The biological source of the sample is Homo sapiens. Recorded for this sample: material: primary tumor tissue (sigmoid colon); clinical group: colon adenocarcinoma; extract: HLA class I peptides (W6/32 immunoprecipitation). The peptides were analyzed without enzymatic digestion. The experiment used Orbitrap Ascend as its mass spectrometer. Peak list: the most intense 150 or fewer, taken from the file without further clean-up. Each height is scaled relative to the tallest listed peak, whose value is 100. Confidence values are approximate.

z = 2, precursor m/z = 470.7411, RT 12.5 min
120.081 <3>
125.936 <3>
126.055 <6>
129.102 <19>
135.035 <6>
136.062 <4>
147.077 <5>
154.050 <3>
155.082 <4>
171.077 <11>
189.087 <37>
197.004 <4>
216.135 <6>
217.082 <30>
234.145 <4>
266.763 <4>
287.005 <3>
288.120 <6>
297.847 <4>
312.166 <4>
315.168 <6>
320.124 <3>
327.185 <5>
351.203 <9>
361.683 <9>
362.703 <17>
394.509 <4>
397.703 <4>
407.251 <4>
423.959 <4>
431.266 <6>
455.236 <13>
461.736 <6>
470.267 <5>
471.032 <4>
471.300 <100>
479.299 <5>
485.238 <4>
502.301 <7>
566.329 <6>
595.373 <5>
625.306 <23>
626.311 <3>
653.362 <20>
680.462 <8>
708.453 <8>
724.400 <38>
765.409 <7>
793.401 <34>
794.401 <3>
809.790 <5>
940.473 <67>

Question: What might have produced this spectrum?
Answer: {"SEASSKKGF": "confident"}

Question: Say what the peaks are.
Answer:
prec: 940.47
y7: 724.40
a2: 189.09
b2: 217.08
y6: 653.36
y7(2+): 362.70
y3: 351.20
y5: 566.33
prec-H2O(2+): 461.74
b3: 288.12
y4: 479.30
y6(2+): 327.19
imm F: 120.08

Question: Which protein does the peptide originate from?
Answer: Epoxide hydrolase 1 (EPHX1, P07099), residues 191 to 199.

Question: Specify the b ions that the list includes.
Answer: b2 and b3.

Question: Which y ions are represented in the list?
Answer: y3, y4, y5, y6 and y7.

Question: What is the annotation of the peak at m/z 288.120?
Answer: What appears at m/z 288.120 is b3, namely the first 3 residues (SEA), charge 1+.